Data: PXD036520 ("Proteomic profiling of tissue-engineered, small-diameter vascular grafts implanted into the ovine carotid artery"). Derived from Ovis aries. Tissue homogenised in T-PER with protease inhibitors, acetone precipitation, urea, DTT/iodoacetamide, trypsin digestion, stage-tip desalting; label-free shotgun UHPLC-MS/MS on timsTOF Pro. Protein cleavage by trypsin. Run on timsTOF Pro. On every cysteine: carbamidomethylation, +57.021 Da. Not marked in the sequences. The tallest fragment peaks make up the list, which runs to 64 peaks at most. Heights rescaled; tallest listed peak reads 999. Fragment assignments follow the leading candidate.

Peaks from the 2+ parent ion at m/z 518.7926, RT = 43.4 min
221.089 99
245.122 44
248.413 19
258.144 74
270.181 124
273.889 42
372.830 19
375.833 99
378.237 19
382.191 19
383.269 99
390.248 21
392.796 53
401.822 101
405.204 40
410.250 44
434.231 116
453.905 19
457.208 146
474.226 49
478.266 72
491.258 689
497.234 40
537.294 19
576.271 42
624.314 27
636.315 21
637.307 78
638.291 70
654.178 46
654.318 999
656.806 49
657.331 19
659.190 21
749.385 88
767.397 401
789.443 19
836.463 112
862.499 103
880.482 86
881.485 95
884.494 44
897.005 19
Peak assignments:
654.318 y6
767.397 y7
880.482 y8
383.269 b3
749.385 y7-H2O
881.485 y8 13C
Rank 1: RIIAASYDK
Match probability: 75%
Next best: anything else (confidence 25%)
Precursor neutral mass: 1035.571 Da